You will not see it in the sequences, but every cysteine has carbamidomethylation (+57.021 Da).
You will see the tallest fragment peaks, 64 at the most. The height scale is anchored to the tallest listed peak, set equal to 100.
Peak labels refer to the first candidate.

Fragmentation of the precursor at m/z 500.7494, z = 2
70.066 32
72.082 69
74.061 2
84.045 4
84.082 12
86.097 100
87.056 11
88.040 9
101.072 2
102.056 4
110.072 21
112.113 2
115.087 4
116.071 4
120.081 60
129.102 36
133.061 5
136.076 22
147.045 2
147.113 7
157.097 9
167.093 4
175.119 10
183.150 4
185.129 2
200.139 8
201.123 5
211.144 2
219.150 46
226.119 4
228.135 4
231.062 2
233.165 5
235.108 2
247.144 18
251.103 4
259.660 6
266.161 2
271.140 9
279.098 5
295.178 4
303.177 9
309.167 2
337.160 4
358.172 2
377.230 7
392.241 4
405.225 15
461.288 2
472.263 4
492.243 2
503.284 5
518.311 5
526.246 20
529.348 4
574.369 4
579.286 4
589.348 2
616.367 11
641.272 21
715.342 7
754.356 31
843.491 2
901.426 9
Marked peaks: 72.082 Imm-V; 86.097 Imm-L/I; 88.040 Imm-D; 120.081 Imm-F; 136.076 Imm-Y; 175.119 y1+; 219.150 a2+; 247.144 b2+; 251.103 internal DY-CO; 279.098 internal DY; 526.246 y4+; 641.272 y5+; 754.356 y6+; 901.426 y7+
Call: VFLDYMGR
How sure: 99%
PTMs: none | Mass error: -0.5 ppm | Explained intensity: 58% | Cleavages seen: 5 of 7 | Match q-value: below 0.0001 | From protein: Pyruvate carboxylase (Pden_4144, A1B9L4) | Taxon: Paracoccus denitrificans | Observed mass: 999.484 Da

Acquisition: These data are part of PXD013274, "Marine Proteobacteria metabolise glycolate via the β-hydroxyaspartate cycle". The biological source of the sample is Paracoccus denitrificans PD1222. enzyme=trypsin. Run on Q Exactive.